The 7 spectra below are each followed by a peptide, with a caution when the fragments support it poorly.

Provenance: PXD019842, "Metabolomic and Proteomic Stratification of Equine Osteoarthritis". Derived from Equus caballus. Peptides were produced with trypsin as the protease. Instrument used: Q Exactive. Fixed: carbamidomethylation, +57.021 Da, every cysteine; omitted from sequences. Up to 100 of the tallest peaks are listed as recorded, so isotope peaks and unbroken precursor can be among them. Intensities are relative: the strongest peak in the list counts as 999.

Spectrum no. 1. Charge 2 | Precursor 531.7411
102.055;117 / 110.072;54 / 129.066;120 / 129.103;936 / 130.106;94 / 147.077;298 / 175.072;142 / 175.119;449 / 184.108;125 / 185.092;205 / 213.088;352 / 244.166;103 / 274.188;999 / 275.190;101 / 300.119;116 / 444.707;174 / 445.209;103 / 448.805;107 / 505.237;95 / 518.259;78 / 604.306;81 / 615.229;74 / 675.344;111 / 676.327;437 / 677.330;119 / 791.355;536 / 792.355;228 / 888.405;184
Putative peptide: SSPDSAEDVR (firm, 99%)
Identified fragments: Imm-E at 102.055 | a2 at 147.077 | b2 at 175.072 | y1 at 175.119 | int SP at 185.092 | int PD at 213.088 | y2 at 274.188 | y2 iso1 at 275.190 | int SPD at 300.119 | y8^2 at 444.707 | y8^2 iso1 at 445.209 | y4 at 518.259 | int PDSAED at 615.229 | y6 at 676.327 | y6 iso1 at 677.330 | y7 at 791.355 | y7 iso1 at 792.355 | y8 at 888.405

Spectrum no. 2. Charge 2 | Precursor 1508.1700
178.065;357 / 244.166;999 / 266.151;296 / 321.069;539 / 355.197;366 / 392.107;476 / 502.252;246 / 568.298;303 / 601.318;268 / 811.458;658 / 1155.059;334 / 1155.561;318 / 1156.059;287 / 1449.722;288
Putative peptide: CCAEADPPACYATVFDQFTPLVEEPK (good, 90%)
Identified fragments: y2 at 244.166 | int PPA at 266.151 | b2 at 321.069 | y3-18 at 355.197 | b3 at 392.107 | y4 at 502.252 | int PLVEE at 568.298 | y5 at 601.318 | y7 at 811.458 | y20^2 at 1155.059 | y20^2 iso1 at 1155.561 | y20^2 iso2 at 1156.059 | y12 at 1449.722

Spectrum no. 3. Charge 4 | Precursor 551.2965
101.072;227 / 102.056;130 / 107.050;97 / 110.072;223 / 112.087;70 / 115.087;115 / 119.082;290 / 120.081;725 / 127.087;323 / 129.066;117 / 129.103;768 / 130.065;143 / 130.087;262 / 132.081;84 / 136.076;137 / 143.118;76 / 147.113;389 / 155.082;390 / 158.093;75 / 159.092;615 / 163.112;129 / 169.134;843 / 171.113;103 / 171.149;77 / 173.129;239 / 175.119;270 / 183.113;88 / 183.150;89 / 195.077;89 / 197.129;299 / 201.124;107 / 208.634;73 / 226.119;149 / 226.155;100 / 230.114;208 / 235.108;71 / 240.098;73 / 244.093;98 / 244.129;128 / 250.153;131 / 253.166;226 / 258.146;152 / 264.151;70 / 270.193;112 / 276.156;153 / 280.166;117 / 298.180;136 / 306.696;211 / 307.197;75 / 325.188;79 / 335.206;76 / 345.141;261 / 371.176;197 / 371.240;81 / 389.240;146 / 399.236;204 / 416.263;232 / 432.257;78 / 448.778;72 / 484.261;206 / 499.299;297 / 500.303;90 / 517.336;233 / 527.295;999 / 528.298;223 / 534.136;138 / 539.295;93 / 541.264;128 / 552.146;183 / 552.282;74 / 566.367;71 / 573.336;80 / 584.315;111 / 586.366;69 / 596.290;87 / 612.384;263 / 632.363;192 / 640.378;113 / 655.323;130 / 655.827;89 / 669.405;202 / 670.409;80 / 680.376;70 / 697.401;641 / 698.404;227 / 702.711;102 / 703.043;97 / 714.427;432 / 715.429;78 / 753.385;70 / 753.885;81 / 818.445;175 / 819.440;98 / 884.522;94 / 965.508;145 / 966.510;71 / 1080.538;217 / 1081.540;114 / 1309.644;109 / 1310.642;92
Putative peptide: LREQLGPVTQDFWDKLEK (firm, 99%)
Identified fragments: Imm-Q at 101.072 | Imm-E at 102.056 | Imm-R-17 at 112.087 | Imm-F at 120.081 | b2-17^2 at 127.087 | y1-18 at 129.103 | y1-17 at 130.087 | y1 at 147.113 | Imm-W at 159.092 | b2-17 at 253.166 | y2-18 at 258.146 | b4^2 at 264.151 | b2 at 270.193 | y2 at 276.156 | int TQD at 345.141 | a3 at 371.240 | y3 at 389.240 | b3 at 399.236 | a4 at 499.299 | a4 iso1 at 500.303 | y4 at 517.336 | b4 at 527.295 | b4 iso1 at 528.298 | int PVTQD at 541.264 | y9-17^2 at 596.290 | a5 at 612.384 | y5 at 632.363 | b5 at 640.378 | y10^2 at 655.323 | y10^2 iso1 at 655.827 | a6 at 669.405 | a6 iso1 at 670.409 | b6-17 at 680.376 | b6 at 697.401 | b6 iso1 at 698.404 | y12^2 at 753.385 | y12^2 iso1 at 753.885 | y6 at 818.445 | y7 at 965.508 | y7 iso1 at 966.510 | y8 at 1080.538 | y8 iso1 at 1081.540 | y10 at 1309.644 | y10 iso1 at 1310.642

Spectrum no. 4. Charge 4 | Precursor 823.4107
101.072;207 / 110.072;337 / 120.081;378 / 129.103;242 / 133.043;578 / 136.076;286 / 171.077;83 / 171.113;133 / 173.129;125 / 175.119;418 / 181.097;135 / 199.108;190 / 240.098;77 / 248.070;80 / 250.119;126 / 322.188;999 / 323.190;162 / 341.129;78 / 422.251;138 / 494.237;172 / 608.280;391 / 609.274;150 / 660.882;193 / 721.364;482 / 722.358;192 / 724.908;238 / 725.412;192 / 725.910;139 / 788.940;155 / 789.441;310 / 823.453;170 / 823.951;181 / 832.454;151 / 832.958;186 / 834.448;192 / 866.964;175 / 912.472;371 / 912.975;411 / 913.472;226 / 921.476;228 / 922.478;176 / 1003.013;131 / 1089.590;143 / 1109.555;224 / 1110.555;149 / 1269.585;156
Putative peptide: KGHVLFRPTVGQQQSCPTCSTSLLNGDFR (firm, 99%)
Identified fragments: Imm-Q at 101.072 | Imm-H at 110.072 | Imm-F at 120.081 | Imm-C(cam) at 133.043 | int PT-28 at 171.113 | y1 at 175.119 | int PT-18 at 181.097 | int PT at 199.108 | int SC at 248.070 | y2 at 322.188 | y2 iso1 at 323.190 | b4 at 422.251 | y4 at 494.237 | y5 at 608.280 | b12^2 at 660.882 | y6 at 721.364 | b13^2 at 724.908 | b13^2 iso1 at 725.412 | b13^2 iso2 at 725.910 | b14^2 at 788.940 | b15^2 at 832.454 | b15^2 iso1 at 832.958 | y7 at 834.448 | b16^2 at 912.472 | b16^2 iso1 at 912.975 | b16^2 iso2 at 913.472 | y8 at 921.476 | y8 iso1 at 922.478 | b18-17^2 at 1003.013 | y10 at 1109.555 | y10 iso1 at 1110.555 | y11 at 1269.585

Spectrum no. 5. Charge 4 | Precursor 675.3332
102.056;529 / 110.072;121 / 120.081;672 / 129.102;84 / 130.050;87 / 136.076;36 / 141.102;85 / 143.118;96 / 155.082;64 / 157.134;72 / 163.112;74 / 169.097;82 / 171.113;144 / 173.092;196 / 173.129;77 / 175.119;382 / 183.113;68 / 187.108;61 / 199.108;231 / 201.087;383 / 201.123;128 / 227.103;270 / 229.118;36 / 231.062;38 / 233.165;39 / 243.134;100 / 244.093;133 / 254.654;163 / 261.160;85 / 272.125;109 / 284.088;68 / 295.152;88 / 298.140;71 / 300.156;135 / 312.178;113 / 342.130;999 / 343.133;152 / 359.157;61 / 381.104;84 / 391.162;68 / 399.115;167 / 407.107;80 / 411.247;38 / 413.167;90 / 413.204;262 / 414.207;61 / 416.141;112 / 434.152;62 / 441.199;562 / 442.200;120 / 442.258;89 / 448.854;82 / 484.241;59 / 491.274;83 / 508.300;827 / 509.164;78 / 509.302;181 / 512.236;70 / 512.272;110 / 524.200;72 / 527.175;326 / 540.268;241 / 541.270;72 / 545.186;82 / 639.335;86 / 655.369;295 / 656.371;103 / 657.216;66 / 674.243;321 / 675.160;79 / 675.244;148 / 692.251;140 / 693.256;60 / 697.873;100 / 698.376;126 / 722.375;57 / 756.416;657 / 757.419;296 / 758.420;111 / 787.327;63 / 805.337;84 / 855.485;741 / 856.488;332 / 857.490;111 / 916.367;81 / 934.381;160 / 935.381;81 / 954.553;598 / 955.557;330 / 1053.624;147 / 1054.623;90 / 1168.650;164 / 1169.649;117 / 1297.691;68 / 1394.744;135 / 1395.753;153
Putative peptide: EGDDQFLEVAEAPEDVVVTFPVHR (firm, 99%)
Identified fragments: a1 at 102.056 | Imm-H at 110.072 | Imm-F at 120.081 | int AP-28 at 141.102 | int VA-28 at 143.118 | int AP at 169.097 | int VA at 171.113 | int AE-28 at 173.092 | int VT-28 at 173.129 | y1 at 175.119 | int VT-18 at 183.113 | int PE-28 at 199.108 | int AE at 201.087 | int VT at 201.123 | int PE at 227.103 | int EV at 229.118 | int DD at 231.062 | int FL-28 at 233.165 | int LE at 243.134 | int DQ at 244.093 | y4^2 at 254.654 | int FL at 261.160 | int AEA at 272.125 | b3-18 at 284.088 | y2-17 at 295.152 | int EAP at 298.140 | int EVA at 300.156 | y2 at 312.178 | int PED at 342.130 | int PED iso1 at 343.133 | int DQF at 391.162 | b4-18 at 399.115 | y3 at 411.247 | int APED at 413.167 | int GDDQ at 416.141 | int PEDV at 441.199 | int PEDV iso1 at 442.200 | y4-17 at 491.274 | y4 at 508.300 | y4 iso1 at 509.302 | b5-18 at 527.175 | int PEDVV at 540.268 | int PEDVV iso1 at 541.270 | b5 at 545.186 | int PEDVVV at 639.335 | y5 at 655.369 | y5 iso1 at 656.371 | b6 at 692.251 | b6 iso1 at 693.256 | y12^2 at 697.873 | y12^2 iso1 at 698.376 | y6 at 756.416 | y6 iso1 at 757.419 | y6 iso2 at 758.420 | b7-18 at 787.327 | b7 at 805.337 | y7 at 855.485 | y7 iso1 at 856.488 | y7 iso2 at 857.490 | b8-18 at 916.367 | b8 at 934.381 | b8 iso1 at 935.381 | y8 at 954.553 | y8 iso1 at 955.557 | y9 at 1053.624 | y9 iso1 at 1054.623 | y10 at 1168.650 | y10 iso1 at 1169.649 | y11 at 1297.691 | y12 at 1394.744 | y12 iso1 at 1395.753

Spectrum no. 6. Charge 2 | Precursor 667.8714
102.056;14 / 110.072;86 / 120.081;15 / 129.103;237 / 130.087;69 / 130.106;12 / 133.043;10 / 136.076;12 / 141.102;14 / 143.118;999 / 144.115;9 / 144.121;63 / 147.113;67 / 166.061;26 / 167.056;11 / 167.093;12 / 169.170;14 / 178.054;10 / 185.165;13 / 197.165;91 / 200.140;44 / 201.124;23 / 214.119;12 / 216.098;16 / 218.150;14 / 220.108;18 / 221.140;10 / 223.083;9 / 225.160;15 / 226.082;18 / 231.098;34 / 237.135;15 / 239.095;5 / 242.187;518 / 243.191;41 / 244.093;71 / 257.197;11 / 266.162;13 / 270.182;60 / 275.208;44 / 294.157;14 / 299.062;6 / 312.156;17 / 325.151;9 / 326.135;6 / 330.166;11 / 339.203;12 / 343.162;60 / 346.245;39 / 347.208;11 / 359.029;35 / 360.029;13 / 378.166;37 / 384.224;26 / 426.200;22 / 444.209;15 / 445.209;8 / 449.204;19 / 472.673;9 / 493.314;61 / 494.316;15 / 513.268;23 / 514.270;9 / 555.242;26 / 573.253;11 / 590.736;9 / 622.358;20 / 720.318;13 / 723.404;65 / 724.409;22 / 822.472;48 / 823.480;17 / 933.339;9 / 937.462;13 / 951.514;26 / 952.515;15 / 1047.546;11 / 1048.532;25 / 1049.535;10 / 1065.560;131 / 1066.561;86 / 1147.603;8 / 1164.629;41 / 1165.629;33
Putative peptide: none found

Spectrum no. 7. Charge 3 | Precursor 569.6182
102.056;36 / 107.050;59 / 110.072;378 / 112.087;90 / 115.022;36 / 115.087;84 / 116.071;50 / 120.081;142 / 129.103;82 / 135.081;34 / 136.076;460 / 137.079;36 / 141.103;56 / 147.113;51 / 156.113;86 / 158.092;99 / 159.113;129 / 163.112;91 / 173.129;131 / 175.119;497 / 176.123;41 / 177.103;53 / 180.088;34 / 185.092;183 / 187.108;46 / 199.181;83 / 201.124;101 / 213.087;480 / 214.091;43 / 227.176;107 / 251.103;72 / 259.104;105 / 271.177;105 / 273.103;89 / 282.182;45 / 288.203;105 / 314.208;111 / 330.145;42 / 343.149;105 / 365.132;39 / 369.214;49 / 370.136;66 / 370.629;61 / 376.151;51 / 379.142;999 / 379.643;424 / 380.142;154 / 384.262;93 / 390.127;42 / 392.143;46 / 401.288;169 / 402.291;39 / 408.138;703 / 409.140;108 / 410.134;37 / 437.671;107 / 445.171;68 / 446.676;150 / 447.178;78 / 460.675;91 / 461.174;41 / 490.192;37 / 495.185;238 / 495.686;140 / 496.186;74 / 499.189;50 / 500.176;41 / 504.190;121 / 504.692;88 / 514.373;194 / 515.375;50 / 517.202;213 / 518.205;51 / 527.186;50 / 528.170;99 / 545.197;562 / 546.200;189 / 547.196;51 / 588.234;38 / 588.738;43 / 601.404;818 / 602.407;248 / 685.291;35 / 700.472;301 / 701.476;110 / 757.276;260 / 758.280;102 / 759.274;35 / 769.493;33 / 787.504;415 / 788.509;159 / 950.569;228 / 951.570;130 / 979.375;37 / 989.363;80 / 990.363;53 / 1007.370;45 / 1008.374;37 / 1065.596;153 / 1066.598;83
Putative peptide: no confident match